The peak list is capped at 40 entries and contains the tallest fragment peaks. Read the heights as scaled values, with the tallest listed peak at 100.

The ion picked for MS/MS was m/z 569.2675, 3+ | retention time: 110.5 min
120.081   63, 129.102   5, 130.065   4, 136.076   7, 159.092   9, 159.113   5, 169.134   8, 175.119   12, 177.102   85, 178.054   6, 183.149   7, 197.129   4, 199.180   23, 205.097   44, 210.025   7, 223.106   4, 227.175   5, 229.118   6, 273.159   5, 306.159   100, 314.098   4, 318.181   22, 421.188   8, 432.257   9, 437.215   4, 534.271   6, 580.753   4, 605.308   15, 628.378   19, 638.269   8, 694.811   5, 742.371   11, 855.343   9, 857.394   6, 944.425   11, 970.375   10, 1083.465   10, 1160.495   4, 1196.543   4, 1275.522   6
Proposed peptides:
1. GFLLDSESDHALDMR | secure, 99%
Chemical formula: C72H112N20O26S
Calculated monoisotopic mass: 1704.7777 Da
Error: +1.7 ppm
Intensity explained: 79%
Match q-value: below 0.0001
Protein match: S-adenosyl-methyltransferase mraW-like protein (LtaPh_2314700, A0A640KHI7)
Taxon: Leishmania tarentolae
Neutral mass: 1704.781 Da
Residues the ladder does not order: G1-F2, S6-E7
Fragment assignments:
- 175.119: y1
- 306.159: y2
- 421.188: y3
- 534.271: y4
- 605.308: y5
- 742.371: y6
- 857.394: y7
- 944.425: y8
- 1160.495: y10
- 580.753: y10++
- 1275.522: y11
- 638.269: y11++
- 694.811: y12++
- 205.097: b2
- 318.181: b3
- 1083.465: b10-H2O
- 177.102: a2
- 199.180: LL-CO internal
- 227.175: LL internal
- 229.118: LD internal
- 437.215: DHAL internal
- 120.081: imm F

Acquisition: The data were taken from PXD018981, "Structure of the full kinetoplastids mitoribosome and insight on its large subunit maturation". Species listed for the study: Leishmania tarentolae and Trypanosoma cruzi cruzi. Digest: trypsin. Instrument used: Q Exactive. Fragmentation used: HCD.